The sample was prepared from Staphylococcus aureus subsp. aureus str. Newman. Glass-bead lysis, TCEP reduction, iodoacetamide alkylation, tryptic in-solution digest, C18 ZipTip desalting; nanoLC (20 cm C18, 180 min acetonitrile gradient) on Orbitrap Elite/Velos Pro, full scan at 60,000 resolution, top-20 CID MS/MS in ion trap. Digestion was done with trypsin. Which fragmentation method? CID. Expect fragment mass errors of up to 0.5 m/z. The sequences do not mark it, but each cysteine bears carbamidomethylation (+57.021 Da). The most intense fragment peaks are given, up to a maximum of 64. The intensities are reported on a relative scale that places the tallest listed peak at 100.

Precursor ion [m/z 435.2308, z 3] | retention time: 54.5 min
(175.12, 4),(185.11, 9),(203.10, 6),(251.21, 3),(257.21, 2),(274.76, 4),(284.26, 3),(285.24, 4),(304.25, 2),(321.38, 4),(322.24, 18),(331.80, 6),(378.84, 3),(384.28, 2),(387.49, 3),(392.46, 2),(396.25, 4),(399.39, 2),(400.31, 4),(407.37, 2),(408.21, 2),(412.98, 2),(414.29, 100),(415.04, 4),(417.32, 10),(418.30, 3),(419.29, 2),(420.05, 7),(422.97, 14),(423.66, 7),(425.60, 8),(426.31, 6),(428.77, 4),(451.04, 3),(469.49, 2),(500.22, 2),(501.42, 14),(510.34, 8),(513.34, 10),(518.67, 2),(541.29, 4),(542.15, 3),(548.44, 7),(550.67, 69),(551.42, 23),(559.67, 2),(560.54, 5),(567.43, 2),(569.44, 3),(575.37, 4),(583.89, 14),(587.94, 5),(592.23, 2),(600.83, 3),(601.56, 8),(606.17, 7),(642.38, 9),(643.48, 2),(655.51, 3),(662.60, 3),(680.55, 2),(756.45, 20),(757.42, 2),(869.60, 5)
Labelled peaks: 551.42 is b9-H2O++, 756.45 is b6, 322.24 is y2, 583.89 is y9++, 501.42 is y8-H2O++, 513.34 is b4, 417.32 is y3-H2O, 185.11 is y1, 642.38 is b5, 510.34 is y8++, 548.44 is y4, 331.80 is y5++, 869.60 is b7, 285.24 is b2, 378.84 is b6++, 384.28 is b3, 304.25 is y2-H2O, 757.42 is b6 13C, 643.48 is b5 13C
Top candidate: HFVEENLLHR[Label:13C(6)15N(4)], probability 0.99
Mods: a heavy SILAC label on R10
Calculated monoisotopic mass: 1302.6708 Da
Precursor error: -0.2 ppm
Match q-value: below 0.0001
From protein: ATP-dependent DNA helicase RecG (recG, P64324)
Residues: 674-683
Order not fixed by the main ion series: none